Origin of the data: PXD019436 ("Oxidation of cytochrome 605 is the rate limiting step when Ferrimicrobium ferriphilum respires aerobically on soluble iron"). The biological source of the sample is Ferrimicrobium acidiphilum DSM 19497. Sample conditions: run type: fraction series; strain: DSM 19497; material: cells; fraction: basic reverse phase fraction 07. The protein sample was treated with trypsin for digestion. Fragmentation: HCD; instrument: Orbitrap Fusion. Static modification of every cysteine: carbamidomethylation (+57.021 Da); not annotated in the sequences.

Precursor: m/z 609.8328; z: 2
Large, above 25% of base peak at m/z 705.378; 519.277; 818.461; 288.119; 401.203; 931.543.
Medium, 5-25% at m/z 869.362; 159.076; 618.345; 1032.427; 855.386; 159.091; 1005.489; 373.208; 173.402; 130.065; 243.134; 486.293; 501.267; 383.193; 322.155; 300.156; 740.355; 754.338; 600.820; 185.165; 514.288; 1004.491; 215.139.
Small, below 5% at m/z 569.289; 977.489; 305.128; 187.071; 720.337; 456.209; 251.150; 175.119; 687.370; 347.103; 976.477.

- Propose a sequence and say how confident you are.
  TGELISVPSSTK [0.99]

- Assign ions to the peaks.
    519.277 y5
  618.345 y6
  705.378 y7
  818.461 y8
  931.543 y9
  159.076 b2
  288.119 b3
  401.203 b4
  514.288 b5
  501.267 y5-H2O
  687.370 y7-H2O
  383.193 b4-H2O
  373.208 a4
  486.293 a5
  187.071 internal GE
  215.139 internal EL-CO
  243.134 internal EL
  300.156 internal GEL

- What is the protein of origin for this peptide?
  histidine kinase (citS, A0A0D8FSZ2), residues 106 to 117.